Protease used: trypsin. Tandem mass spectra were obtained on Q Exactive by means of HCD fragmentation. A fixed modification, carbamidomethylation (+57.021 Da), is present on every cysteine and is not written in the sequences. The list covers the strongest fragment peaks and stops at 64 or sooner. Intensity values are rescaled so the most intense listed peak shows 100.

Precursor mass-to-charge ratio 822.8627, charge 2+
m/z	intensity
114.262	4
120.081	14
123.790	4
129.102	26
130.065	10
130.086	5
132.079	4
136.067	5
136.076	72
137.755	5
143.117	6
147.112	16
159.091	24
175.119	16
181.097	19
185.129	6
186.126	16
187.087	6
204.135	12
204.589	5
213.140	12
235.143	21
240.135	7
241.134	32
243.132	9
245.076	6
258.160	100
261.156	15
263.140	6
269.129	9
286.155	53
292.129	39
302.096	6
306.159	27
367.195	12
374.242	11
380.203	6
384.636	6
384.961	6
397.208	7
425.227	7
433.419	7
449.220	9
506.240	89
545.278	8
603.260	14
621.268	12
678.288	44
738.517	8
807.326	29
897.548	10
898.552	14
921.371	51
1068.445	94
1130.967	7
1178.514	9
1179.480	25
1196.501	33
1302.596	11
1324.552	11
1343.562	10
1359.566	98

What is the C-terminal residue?
Arginine [R].

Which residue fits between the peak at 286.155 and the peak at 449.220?
The spacing of 163.065 matches tyrosine (Y), whose residue mass is 163.063.

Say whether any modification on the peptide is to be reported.
Yes, modified as follows: deamidation on N9.

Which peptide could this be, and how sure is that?
WVYQFNEGN(+0.98)AEMR (near certain)

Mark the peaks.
{"y1+": 175.119, "y2+": 306.159, "y4+": 506.240, "y5+": 621.268, "y6+": 678.288, "y7+": 807.326, "y8+": 921.371, "y9+": 1068.445, "y10+": 1196.501, "y11+": 1359.566, "b2+": 286.155, "b3+": 449.220, "y5-H2O+": 603.260, "y10-NH3+": 1179.480, "a2+": 258.160, "int. VY-CO": 235.143, "int. VY": 263.140, "int. YQ": 292.129, "int. EGN(+0.98)": 302.096, "immonium F": 120.081, "immonium Y": 136.076, "immonium W": 159.091}

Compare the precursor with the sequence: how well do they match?
Calc. m/z 822.8592, error +4.3 ppm.

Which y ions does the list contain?
y1, y2, y4, y5, y6, y7, y8, y9, y10 and y11.

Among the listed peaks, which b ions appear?
b2 and b3.